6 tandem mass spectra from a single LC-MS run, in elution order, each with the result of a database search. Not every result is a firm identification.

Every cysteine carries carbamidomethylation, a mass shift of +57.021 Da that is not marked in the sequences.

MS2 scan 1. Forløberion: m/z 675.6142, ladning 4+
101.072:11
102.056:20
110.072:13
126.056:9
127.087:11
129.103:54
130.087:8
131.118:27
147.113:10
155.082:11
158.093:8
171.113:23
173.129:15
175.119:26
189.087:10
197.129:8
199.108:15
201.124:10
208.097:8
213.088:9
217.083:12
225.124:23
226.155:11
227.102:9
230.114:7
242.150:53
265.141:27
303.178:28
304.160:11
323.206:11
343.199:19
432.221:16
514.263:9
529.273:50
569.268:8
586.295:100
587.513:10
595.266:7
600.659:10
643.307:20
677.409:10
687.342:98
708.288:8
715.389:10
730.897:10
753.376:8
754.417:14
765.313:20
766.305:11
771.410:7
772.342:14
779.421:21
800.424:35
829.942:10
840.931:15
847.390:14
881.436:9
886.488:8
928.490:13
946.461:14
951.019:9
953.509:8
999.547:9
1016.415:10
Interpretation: IQTPPPKKEPPKEETAQLTGPEAGR
ID confidence: fairly high
Error: -0.5 ppm
Explained intensity: 58%
Fragment assignments:
101.072:11 [imm Q]
102.056:20 [imm E]
110.072:13 [unknown]
126.056:9 [unknown]
127.087:11 [int. GP-CO]
129.103:54 [unknown]
130.087:8 [unknown]
131.118:27 [unknown]
147.113:10 [unknown]
155.082:11 [int. GP]
158.093:8 [y1-NH3]
171.113:23 [int. TP-CO]
173.129:15 [unknown]
175.119:26 [y1]
189.087:10 [unknown]
197.129:8 [unknown]
199.108:15 [int. TP]
201.124:10 [unknown]
208.097:8 [unknown]
213.088:9 [unknown]
217.083:12 [unknown]
225.124:23 [b2-NH3]
226.155:11 [int. PK]
227.102:9 [int. EP]
230.114:7 [int. QT]
242.150:53 [b2]
265.141:27 [y5++]
303.178:28 [y3]
304.160:11 [unknown]
323.206:11 [int. PPK]
343.199:19 [b3]
432.221:16 [y4]
514.263:9 [unknown]
529.273:50 [y5]
569.268:8 [y6-NH3]
586.295:100 [y6]
587.513:10 [unknown]
595.266:7 [unknown]
600.659:10 [unknown]
643.307:20 [unknown]
677.409:10 [unknown]
687.342:98 [y7]
708.288:8 [unknown]
715.389:10 [unknown]
730.897:10 [unknown]
753.376:8 [unknown]
754.417:14 [unknown]
765.313:20 [unknown]
766.305:11 [unknown]
771.410:7 [unknown]
772.342:14 [unknown]
779.421:21 [unknown]
800.424:35 [y8]
829.942:10 [unknown]
840.931:15 [y16++]
847.390:14 [unknown]
881.436:9 [unknown]
886.488:8 [b16++]
928.490:13 [y9]
946.461:14 [unknown]
951.019:9 [unknown]
953.509:8 [unknown]
999.547:9 [unknown]
1016.415:10 [unknown]

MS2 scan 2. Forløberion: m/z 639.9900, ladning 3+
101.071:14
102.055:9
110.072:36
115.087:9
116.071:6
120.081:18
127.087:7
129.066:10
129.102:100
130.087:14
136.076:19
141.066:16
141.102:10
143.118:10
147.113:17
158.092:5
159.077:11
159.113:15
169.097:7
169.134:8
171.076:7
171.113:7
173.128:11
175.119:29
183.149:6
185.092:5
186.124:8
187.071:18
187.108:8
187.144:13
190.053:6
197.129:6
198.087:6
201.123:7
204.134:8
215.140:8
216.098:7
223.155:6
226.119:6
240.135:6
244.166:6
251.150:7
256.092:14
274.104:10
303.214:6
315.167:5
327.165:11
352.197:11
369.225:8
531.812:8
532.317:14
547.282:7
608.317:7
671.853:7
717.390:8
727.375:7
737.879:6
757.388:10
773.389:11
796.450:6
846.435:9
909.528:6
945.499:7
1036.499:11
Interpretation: ADSVAN[+0.9840]QGTKVEGITNQGK
ID confidence: low
Not ruled out: ADSVANQ[+0.9840]GTKVEGITNQGK [low]
Fragment assignments (first sequence):
101.071:14 [imm Q]
102.055:9 [imm E]
110.072:36 [unknown]
115.087:9 [unknown]
116.071:6 [unknown]
120.081:18 [unknown]
127.087:7 [unknown]
129.066:10 [unknown]
129.102:100 [y1-H2O]
130.087:14 [y1-NH3]
136.076:19 [unknown]
141.066:16 [unknown]
141.102:10 [unknown]
143.118:10 [unknown]
147.113:17 [y1]
158.092:5 [unknown]
159.077:11 [a2]
159.113:15 [unknown]
169.097:7 [unknown]
169.134:8 [unknown]
171.076:7 [unknown]
171.113:7 [unknown]
173.128:11 [unknown]
175.119:29 [unknown]
183.149:6 [unknown]
185.092:5 [unknown]
186.124:8 [y2-H2O]
187.071:18 [b2]
187.108:8 [y2-NH3]
187.144:13 [unknown]
190.053:6 [unknown]
197.129:6 [unknown]
198.087:6 [unknown]
201.123:7 [unknown]
204.134:8 [y2]
215.140:8 [unknown]
216.098:7 [unknown]
223.155:6 [unknown]
226.119:6 [unknown]
240.135:6 [unknown]
244.166:6 [unknown]
251.150:7 [unknown]
256.092:14 [b3-H2O]
274.104:10 [b3]
303.214:6 [unknown]
315.167:5 [y3-NH3]
327.165:11 [unknown]
352.197:11 [unknown]
369.225:8 [unknown]
531.812:8 [unknown]
532.317:14 [unknown]
547.282:7 [y5]
608.317:7 [unknown]
671.853:7 [y13-NH3++]
717.390:8 [y7]
727.375:7 [unknown]
737.879:6 [y14++]
757.388:10 [unknown]
773.389:11 [unknown]
796.450:6 [unknown]
846.435:9 [y8]
909.528:6 [unknown]
945.499:7 [y9]
1036.499:11 [unknown]

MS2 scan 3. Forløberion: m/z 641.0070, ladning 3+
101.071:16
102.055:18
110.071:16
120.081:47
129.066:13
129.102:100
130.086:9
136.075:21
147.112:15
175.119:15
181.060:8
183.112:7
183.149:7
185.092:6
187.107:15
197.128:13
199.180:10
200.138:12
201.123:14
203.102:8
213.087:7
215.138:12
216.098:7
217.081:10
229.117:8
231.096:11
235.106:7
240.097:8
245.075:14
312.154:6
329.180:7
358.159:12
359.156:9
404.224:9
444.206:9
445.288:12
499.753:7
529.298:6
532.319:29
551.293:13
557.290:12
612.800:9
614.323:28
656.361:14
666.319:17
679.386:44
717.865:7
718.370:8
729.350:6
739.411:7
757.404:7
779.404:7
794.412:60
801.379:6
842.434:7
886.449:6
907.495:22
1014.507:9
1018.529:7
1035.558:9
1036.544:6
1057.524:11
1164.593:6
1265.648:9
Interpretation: AKEDIVTEQIDFSAARK
ID confidence: high
Error: +2.0 ppm
Explained intensity: 69%
Fragment assignments:
101.071:16 [imm Q]
102.055:18 [imm E]
110.071:16 [unknown]
120.081:47 [imm F]
129.066:13 [unknown]
129.102:100 [y1-H2O]
130.086:9 [y1-NH3]
136.075:21 [unknown]
147.112:15 [y1]
175.119:15 [unknown]
181.060:8 [unknown]
183.112:7 [b2-NH3]
183.149:7 [unknown]
185.092:6 [unknown]
187.107:15 [unknown]
197.128:13 [unknown]
199.180:10 [unknown]
200.138:12 [b2]
201.123:14 [int. VT]
203.102:8 [int. TE-CO]
213.087:7 [int. TE-H2O]
215.138:12 [unknown]
216.098:7 [unknown]
217.081:10 [int. ED-CO]
229.117:8 [int. DI]
231.096:11 [int. TE]
235.106:7 [int. FS]
240.097:8 [unknown]
245.075:14 [int. ED]
312.154:6 [b3-NH3]
329.180:7 [b3]
358.159:12 [int. EDI]
359.156:9 [int. TEQ]
404.224:9 [unknown]
444.206:9 [b4]
445.288:12 [y4]
499.753:7 [unknown]
529.298:6 [a5]
532.319:29 [y5]
551.293:13 [unknown]
557.290:12 [b5]
612.800:9 [b11-H2O++]
614.323:28 [unknown]
656.361:14 [b6]
666.319:17 [unknown]
679.386:44 [y6]
717.865:7 [unknown]
718.370:8 [unknown]
729.350:6 [unknown]
739.411:7 [y13++]
757.404:7 [b7]
779.404:7 [unknown]
794.412:60 [y7]
801.379:6 [b15-NH3++]
842.434:7 [unknown]
886.449:6 [b8]
907.495:22 [y8]
1014.507:9 [b9]
1018.529:7 [y9-NH3]
1035.558:9 [y9]
1036.544:6 [unknown]
1057.524:11 [unknown]
1164.593:6 [y10]
1265.648:9 [y11]

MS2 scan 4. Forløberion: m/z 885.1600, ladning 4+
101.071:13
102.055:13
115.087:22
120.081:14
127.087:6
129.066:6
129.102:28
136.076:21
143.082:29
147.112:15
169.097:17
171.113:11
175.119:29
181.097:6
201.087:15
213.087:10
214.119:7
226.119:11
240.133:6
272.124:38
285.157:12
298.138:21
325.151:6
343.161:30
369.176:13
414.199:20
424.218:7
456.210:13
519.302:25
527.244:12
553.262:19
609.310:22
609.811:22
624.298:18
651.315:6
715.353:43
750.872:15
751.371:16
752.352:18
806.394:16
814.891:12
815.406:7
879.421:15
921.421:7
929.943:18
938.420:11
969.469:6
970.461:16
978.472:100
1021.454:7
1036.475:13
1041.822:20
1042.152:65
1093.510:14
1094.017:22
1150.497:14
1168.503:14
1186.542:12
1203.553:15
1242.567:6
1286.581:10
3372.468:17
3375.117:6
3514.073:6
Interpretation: AAEAAPPTQEAQ[+0.9840]GETEPTEQAPDALEQAADTSRR
ID confidence: medium
Not ruled out: AAEAAPPTQ[+0.9840]EAQGETEPTEQAPDALEQAADTSRR [very low]
Fragment assignments (first sequence):
101.071:13 [imm Q]
102.055:13 [imm E]
115.087:22 [a2]
120.081:14 [unknown]
127.087:6 [unknown]
129.066:6 [unknown]
129.102:28 [unknown]
136.076:21 [unknown]
143.082:29 [b2]
147.112:15 [unknown]
169.097:17 [int. AP]
171.113:11 [unknown]
175.119:29 [y1]
181.097:6 [unknown]
201.087:15 [int. AE]
213.087:10 [int. PD]
214.119:7 [unknown]
226.119:11 [unknown]
240.133:6 [int. AAP]
272.124:38 [b3]
285.157:12 [unknown]
298.138:21 [unknown]
325.151:6 [b4-H2O]
343.161:30 [b4]
369.176:13 [int. EAAP]
414.199:20 [b5]
424.218:7 [int. PPTQ]
456.210:13 [int. PTQE]
519.302:25 [y4]
527.244:12 [int. PTQEA]
553.262:19 [int. PPTQE]
609.310:22 [y11++]
609.811:22 [y11++ isotope]
624.298:18 [int. PPTQEA]
651.315:6 [unknown]
715.353:43 [y13++]
750.872:15 [y14++]
751.371:16 [y14++ isotope]
752.352:18 [unknown]
806.394:16 [y15-NH3++]
814.891:12 [y15++]
815.406:7 [unknown]
879.421:15 [y16++]
921.421:7 [y17-NH3++]
929.943:18 [y17++]
938.420:11 [unknown]
969.469:6 [y18-H2O++]
970.461:16 [unknown]
978.472:100 [y18++]
1021.454:7 [unknown]
1036.475:13 [unknown]
1041.822:20 [unknown]
1042.152:65 [y29+++]
1093.510:14 [y20++]
1094.017:22 [y20++ isotope]
1150.497:14 [unknown]
1168.503:14 [unknown]
1186.542:12 [y22++]
1203.553:15 [unknown]
1242.567:6 [y23-NH3++]
1286.581:10 [y24++]
3372.468:17 [unknown]
3375.117:6 [unknown]
3514.073:6 [unknown]

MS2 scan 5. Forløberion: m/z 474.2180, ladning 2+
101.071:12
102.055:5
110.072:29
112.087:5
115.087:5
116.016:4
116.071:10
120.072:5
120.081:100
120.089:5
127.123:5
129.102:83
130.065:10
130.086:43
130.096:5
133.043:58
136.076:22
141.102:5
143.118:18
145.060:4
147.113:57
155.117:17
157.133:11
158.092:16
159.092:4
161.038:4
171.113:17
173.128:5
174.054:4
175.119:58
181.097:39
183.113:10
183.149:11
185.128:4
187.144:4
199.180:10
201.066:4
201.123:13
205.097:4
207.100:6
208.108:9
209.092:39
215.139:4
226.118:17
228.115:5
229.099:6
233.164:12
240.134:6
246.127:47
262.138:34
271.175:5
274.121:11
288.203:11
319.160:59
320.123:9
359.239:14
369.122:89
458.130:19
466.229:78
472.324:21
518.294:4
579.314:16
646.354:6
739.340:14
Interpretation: [-17.0265]-QPCIFGDK
ID confidence: high
Error: -0.4 ppm
Explained intensity: 62%
Fragment assignments:
101.071:12 [imm Q]
102.055:5 [unknown]
110.072:29 [unknown]
112.087:5 [unknown]
115.087:5 [unknown]
116.016:4 [unknown]
116.071:10 [unknown]
120.072:5 [unknown]
120.081:100 [imm F]
120.089:5 [unknown]
127.123:5 [unknown]
129.102:83 [y1-H2O]
130.065:10 [unknown]
130.086:43 [y1-NH3]
130.096:5 [unknown]
133.043:58 [imm C(cam)]
136.076:22 [unknown]
141.102:5 [unknown]
143.118:18 [unknown]
145.060:4 [unknown]
147.113:57 [y1]
155.117:17 [unknown]
157.133:11 [unknown]
158.092:16 [unknown]
159.092:4 [unknown]
161.038:4 [unknown]
171.113:17 [unknown]
173.128:5 [unknown]
174.054:4 [unknown]
175.119:58 [unknown]
181.097:39 [a2]
183.113:10 [unknown]
183.149:11 [unknown]
185.128:4 [unknown]
187.144:4 [unknown]
199.180:10 [unknown]
201.066:4 [unknown]
201.123:13 [unknown]
205.097:4 [int. FG]
207.100:6 [unknown]
208.108:9 [unknown]
209.092:39 [b2]
215.139:4 [unknown]
226.118:17 [unknown]
228.115:5 [unknown]
229.099:6 [unknown]
233.164:12 [unknown]
240.134:6 [unknown]
246.127:47 [int. CI-CO]
262.138:34 [y2]
271.175:5 [unknown]
274.121:11 [int. CI]
288.203:11 [unknown]
319.160:59 [y3]
320.123:9 [int. FGD]
359.239:14 [unknown]
369.122:89 [b3]
458.130:19 [unknown]
466.229:78 [y4]
472.324:21 [unknown]
518.294:4 [unknown]
579.314:16 [y5]
646.354:6 [unknown]
739.340:14 [y6]

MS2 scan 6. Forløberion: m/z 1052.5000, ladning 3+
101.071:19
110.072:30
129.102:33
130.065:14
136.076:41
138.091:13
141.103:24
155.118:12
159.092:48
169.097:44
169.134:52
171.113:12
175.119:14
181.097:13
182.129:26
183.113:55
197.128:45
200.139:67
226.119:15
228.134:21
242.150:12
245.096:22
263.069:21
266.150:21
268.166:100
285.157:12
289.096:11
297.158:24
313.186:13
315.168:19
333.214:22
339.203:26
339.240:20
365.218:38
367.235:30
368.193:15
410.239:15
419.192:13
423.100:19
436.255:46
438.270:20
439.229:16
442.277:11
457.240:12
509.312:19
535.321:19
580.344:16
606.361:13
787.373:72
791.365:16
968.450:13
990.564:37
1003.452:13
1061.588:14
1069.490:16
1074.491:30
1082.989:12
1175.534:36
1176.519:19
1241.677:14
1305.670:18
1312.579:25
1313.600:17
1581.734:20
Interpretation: PAPVAVAAAATAAAYGGYPTAHTATDYGYTQR isolated at M+1
ID confidence: fairly high
Explained intensity: 48%
Fragment assignments:
101.071:19 [imm Q]
110.072:30 [imm H]
129.102:33 [unknown]
130.065:14 [unknown]
136.076:41 [imm Y]
138.091:13 [unknown]
141.103:24 [a2]
155.118:12 [unknown]
159.092:48 [unknown]
169.097:44 [b2]
169.134:52 [unknown]
171.113:12 [unknown]
175.119:14 [y1]
181.097:13 [unknown]
182.129:26 [unknown]
183.113:55 [unknown]
197.128:45 [unknown]
200.139:67 [unknown]
226.119:15 [unknown]
228.134:21 [unknown]
242.150:12 [int. AVA]
245.096:22 [unknown]
263.069:21 [unknown]
266.150:21 [b3]
268.166:100 [int. APV]
285.157:12 [int. AAAA]
289.096:11 [unknown]
297.158:24 [unknown]
313.186:13 [int. AVAA]
315.168:19 [int. AAAT]
333.214:22 [unknown]
339.203:26 [int. APVA]
339.240:20 [unknown]
365.218:38 [b4]
367.235:30 [int. PVAV]
368.193:15 [unknown]
410.239:15 [unknown]
419.192:13 [int. GYPT]
423.100:19 [unknown]
436.255:46 [b5]
438.270:20 [int. PVAVA]
439.229:16 [unknown]
442.277:11 [unknown]
457.240:12 [unknown]
509.312:19 [int. PVAVAA]
535.321:19 [b6]
580.344:16 [unknown]
606.361:13 [b7]
787.373:72 [y6]
791.365:16 [y14++]
968.450:13 [unknown]
990.564:37 [unknown]
1003.452:13 [y8]
1061.588:14 [unknown]
1069.490:16 [unknown]
1074.491:30 [y9]
1082.989:12 [unknown]
1175.534:36 [y10]
1176.519:19 [unknown]
1241.677:14 [unknown]
1305.670:18 [unknown]
1312.579:25 [unknown]
1313.600:17 [unknown]
1581.734:20 [y14]

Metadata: The biological material was derived from Homo sapiens. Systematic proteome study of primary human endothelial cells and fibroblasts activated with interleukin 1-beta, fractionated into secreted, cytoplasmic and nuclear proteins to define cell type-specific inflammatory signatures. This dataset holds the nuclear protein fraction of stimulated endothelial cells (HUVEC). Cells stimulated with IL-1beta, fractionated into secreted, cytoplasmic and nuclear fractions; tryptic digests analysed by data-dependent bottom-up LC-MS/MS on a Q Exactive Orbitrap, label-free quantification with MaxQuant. The sample: strain: HUVEC (primary human umbilical vein endothelial cells); material: endothelial cells; treatment: interleukin 1-beta; extract: nuclear protein fraction; method: label-free DDA, Q Exactive. Proteins were cut into peptides with trypsin. Fragmentation = HCD.